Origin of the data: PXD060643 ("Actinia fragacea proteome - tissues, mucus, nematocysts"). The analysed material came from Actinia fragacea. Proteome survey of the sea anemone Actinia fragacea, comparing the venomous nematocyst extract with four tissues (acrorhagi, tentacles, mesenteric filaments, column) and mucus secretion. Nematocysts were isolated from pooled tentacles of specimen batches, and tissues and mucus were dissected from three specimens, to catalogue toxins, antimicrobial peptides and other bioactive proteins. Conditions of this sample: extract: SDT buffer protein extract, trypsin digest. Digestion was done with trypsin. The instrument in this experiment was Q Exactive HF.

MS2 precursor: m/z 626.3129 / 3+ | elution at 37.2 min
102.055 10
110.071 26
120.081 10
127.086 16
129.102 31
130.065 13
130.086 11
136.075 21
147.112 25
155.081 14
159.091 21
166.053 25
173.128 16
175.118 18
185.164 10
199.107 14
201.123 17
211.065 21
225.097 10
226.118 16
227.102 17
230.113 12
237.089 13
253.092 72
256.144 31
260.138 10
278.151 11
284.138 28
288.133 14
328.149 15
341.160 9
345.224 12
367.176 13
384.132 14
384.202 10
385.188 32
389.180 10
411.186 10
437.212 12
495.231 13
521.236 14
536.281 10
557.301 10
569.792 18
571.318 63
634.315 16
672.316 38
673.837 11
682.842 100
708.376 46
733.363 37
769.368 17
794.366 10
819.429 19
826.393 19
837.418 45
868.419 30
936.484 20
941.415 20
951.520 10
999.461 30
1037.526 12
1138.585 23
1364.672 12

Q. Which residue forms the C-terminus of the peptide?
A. R, arginine.

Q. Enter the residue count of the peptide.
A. Its length is 17 residues.

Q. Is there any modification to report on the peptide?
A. No reportable modification.

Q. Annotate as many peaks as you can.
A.
ion	m/z
y12^2	682.84
y5	571.32
y6	708.38
y7	837.42
y13^2	733.36
internal-PWT	385.19
immonium H	110.07
y10	1138.59
immonium W	159.09
y8	936.48
y1	175.12
y10^2	569.79
b3	226.12
y11^2	634.32
internal-TPE	328.15
internal-PWT-H2O	367.18
b5-H2O	495.23
y12	1364.67
y9	1037.53
y3	345.22
y12-H2O^2	673.84
immonium E	102.06
internal-GPW	341.16

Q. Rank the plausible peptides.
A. AGPWTPETTVEHPEAVR, firm

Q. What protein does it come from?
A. Betaine--homocysteine S-methyltransferase 1-like isoform X1 (LOC116297504, A0A6P8I1E8, Actinia tenebrosa), residues 35 to 51.

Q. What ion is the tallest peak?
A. m/z 682.842 = y12^2; the last 12 residues (PETTVEHPEAVR), charge 2+.

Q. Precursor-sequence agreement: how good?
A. From the calculated m/z, 626.3111, an error of +2.8 ppm follows.

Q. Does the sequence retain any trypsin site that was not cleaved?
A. None were missed.